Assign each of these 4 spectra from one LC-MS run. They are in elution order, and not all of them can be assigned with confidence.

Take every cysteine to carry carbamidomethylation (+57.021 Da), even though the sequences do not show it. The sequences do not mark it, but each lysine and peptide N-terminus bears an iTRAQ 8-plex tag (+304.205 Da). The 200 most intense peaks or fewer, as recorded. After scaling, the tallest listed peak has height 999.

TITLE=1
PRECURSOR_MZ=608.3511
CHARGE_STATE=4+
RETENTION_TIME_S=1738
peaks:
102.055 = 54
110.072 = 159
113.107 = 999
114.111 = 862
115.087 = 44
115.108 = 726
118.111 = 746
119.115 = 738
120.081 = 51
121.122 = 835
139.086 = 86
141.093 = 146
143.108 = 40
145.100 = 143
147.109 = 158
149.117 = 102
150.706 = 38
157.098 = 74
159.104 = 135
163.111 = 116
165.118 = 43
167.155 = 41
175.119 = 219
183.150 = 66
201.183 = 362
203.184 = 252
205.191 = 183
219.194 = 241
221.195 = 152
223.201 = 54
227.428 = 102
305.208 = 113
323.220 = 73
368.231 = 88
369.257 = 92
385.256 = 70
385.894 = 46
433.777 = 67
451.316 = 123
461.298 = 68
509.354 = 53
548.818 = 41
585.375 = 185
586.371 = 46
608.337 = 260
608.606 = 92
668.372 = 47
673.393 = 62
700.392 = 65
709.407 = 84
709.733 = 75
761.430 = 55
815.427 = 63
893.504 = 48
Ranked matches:
- KETESKDDSLPIR (0.95)
Modified residues: only the fixed ones | Mass error: -5.8 ppm | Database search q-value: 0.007
Peak identities: y1 = 175.119, y3 = 385.256, y5 = 585.375, y6 = 700.392, y7 = 815.427, b1++ = 369.257, b2++ = 433.777, b4++ = 548.818, y3-NH3 = 368.231, immonium E = 102.055, reporter = 113.107, reporter = 114.111, reporter = 115.108, reporter = 118.111, reporter = 119.115, reporter = 121.122

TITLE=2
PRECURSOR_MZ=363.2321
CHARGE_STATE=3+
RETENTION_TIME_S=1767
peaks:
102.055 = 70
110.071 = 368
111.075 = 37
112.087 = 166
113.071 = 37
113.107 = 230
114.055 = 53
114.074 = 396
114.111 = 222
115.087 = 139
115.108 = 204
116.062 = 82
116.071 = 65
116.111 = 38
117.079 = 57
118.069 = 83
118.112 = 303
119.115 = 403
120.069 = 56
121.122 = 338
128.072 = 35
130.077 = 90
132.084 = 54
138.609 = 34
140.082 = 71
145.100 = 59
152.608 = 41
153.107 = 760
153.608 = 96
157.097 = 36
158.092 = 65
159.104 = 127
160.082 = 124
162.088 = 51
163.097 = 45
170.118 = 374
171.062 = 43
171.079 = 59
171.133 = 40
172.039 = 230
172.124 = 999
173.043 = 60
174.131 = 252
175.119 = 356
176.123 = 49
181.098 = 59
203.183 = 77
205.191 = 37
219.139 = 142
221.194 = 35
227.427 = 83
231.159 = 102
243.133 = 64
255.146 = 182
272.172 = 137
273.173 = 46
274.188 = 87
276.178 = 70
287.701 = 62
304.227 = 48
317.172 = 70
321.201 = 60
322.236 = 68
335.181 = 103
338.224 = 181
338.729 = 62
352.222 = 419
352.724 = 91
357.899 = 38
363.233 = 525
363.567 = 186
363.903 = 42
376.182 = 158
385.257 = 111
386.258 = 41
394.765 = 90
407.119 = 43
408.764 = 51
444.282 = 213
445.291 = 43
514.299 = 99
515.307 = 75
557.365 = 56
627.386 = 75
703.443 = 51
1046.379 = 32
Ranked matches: no peptide assigned

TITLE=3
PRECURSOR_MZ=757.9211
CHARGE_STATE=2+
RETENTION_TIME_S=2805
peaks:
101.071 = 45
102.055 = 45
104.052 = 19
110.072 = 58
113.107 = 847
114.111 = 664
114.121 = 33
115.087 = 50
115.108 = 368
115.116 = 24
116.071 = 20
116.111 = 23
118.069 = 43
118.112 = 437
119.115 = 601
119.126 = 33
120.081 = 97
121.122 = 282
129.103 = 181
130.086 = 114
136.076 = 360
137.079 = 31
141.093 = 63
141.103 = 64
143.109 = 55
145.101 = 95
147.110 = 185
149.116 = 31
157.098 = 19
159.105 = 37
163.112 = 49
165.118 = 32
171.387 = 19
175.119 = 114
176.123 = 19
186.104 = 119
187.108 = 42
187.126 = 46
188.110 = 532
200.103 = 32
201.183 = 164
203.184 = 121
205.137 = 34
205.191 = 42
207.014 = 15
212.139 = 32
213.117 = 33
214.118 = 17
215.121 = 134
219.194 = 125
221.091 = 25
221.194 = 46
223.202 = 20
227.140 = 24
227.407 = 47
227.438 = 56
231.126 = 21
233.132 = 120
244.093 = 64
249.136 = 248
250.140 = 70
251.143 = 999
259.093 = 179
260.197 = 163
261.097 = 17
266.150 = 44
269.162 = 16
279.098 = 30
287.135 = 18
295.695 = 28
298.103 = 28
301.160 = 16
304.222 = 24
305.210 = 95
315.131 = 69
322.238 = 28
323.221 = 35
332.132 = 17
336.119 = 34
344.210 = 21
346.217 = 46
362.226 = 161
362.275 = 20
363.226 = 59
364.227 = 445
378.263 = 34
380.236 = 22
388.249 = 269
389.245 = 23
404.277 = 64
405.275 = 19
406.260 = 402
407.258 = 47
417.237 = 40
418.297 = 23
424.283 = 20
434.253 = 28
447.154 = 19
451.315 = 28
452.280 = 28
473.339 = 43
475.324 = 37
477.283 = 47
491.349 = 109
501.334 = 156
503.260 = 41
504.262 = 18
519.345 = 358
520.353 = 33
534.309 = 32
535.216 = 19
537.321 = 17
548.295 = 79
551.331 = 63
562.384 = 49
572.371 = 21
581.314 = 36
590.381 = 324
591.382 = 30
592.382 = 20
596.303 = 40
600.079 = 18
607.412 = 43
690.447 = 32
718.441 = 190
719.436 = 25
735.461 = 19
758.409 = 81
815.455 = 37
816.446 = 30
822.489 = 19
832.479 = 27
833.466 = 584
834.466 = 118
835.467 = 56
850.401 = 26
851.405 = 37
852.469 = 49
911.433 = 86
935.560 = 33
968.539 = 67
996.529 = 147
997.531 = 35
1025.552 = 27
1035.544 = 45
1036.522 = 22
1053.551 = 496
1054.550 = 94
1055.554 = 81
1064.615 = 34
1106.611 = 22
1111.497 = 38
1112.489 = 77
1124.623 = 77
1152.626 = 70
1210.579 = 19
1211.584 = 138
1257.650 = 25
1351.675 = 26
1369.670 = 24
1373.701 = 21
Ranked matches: no confident match

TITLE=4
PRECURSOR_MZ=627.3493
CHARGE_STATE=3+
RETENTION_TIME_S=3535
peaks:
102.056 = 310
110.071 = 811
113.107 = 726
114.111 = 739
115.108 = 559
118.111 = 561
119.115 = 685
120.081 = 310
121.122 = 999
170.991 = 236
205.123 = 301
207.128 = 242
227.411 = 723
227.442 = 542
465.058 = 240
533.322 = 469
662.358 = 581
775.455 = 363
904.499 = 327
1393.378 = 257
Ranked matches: none found

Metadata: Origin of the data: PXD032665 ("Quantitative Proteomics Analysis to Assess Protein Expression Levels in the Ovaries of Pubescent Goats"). Sample: Capra hircus. Conditions of this sample: strain: Anhui white goat; material: ovary; itraq mix: prepubertal and pubertal ovaries. Digested with trypsin. Spectra from Q Exactive HF.